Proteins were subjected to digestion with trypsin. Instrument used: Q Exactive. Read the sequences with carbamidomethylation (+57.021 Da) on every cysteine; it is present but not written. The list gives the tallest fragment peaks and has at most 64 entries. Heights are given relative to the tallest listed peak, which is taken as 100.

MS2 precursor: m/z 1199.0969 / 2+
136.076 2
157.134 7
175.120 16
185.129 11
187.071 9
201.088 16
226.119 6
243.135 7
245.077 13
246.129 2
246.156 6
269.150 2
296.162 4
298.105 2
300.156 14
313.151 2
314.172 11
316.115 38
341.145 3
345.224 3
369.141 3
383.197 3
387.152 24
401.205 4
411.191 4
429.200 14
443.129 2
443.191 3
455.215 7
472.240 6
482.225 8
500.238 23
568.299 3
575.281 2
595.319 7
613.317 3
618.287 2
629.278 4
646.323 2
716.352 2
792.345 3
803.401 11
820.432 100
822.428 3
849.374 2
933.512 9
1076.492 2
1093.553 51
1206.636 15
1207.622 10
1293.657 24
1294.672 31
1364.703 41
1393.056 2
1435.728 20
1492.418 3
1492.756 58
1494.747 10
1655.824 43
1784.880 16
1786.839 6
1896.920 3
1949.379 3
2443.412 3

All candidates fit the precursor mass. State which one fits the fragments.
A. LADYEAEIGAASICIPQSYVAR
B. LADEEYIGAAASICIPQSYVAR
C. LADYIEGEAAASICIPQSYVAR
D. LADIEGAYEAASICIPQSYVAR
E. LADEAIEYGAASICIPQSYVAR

Best fit: E

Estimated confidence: 99%
Ion assignments: 820.432 y7, 1492.756 y14, 1093.553 y9, 1655.824 y15, 1364.703 y12, 316.115 internal ADE, 387.152 internal ADEA, 1293.657 y11, 500.238 b5, 1435.728 y13, 175.120 y1, 1784.880 y16, 201.088 internal EA, 1206.636 y10, 429.200 b4, 300.156 b3, 245.077 internal DE, 803.401 y7-NH3, 185.129 b2, 314.172 internal EAI, 933.512 y8, 187.071 internal AD, 482.225 b5-H2O, 157.134 a2, 243.135 internal IE, 595.319 y5, 472.240 a5, 246.156 y2, 226.119 internal PQ, 401.205 a4, 296.162 internal EAI-H2O, 411.191 b4-H2O, 613.317 b6, 345.224 y3, 575.281 internal PQSYV, 298.105 internal ADE-H2O, 646.323 internal PQSYVA, 136.076 Imm-Y, 313.151 internal PQS